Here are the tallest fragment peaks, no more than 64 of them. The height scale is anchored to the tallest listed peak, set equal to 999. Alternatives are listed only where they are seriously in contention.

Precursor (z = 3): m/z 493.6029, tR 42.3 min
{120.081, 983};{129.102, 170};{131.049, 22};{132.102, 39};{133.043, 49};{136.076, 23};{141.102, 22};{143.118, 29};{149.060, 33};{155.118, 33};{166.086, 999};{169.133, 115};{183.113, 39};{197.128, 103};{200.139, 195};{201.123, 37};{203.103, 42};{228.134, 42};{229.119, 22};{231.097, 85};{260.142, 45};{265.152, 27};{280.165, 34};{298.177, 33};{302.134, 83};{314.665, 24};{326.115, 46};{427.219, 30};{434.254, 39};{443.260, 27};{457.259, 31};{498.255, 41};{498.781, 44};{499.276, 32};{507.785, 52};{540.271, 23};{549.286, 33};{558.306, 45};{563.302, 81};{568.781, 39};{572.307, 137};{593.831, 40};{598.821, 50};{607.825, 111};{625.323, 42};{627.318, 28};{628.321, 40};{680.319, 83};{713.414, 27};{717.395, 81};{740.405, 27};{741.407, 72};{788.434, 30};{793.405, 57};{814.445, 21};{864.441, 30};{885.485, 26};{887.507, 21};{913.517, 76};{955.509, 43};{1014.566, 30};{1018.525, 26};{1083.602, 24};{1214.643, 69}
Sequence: MKTKDLPVTEAVF (prob. 0.99)
Chemical formula: C67H111N15O20S | Calculated mass: 1477.7851 Da | Error: +1.2 ppm | Intensity explained: 70% | Precursor neutral mass: 1477.787 Da | Order taken from the database: M1-K2, T3-L6
Fragment annotation:
{120.081, 983} (Imm-F);{129.102, 170} (?);{131.049, 22} (?);{132.102, 39} (?);{133.043, 49} (?);{136.076, 23} (?);{141.102, 22} (?);{143.118, 29} (?);{149.060, 33} (?);{155.118, 33} (?);{166.086, 999} (y1);{169.133, 115} (internal-PV-CO);{183.113, 39} (internal-VT-H2O);{197.128, 103} (internal-PV);{200.139, 195} (?);{201.123, 37} (internal-VT);{203.103, 42} (internal-TE-CO);{228.134, 42} (?);{229.119, 22} (internal-DL);{231.097, 85} (internal-TE);{260.142, 45} (b2);{265.152, 27} (y2);{280.165, 34} (internal-PVT-H2O);{298.177, 33} (internal-PVT);{302.134, 83} (internal-TEA);{314.665, 24} (?);{326.115, 46} (?);{427.219, 30} (internal-PVTE);{434.254, 39} (?);{443.260, 27} (?);{457.259, 31} (b8++);{498.255, 41} (internal-PVTEA);{498.781, 44} (b9-H2O++);{499.276, 32} (b9-NH3++);{507.785, 52} (b9++);{540.271, 23} (?);{549.286, 33} (?);{558.306, 45} (?);{563.302, 81} (b10-H2O++);{568.781, 39} (?);{572.307, 137} (b10++);{593.831, 40} (?);{598.821, 50} (b11-H2O++);{607.825, 111} (b11++);{625.323, 42} (?);{627.318, 28} (?);{628.321, 40} (?);{680.319, 83} (?);{713.414, 27} (?);{717.395, 81} (b6);{740.405, 27} (?);{741.407, 72} (?);{788.434, 30} (?);{793.405, 57} (?);{814.445, 21} (b7);{864.441, 30} (?);{885.485, 26} (?);{887.507, 21} (?);{913.517, 76} (b8);{955.509, 43} (?);{1014.566, 30} (b9);{1018.525, 26} (?);{1083.602, 24} (?);{1214.643, 69} (b11)

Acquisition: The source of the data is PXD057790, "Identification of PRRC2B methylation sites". The sample was sourced from Homo sapiens. Sample conditions: strain: HEK 293T; extract: chymotrypsin digest. The digesting enzyme was chymotrypsin. Mass spectrometer Q Exactive, fragmentation HCD.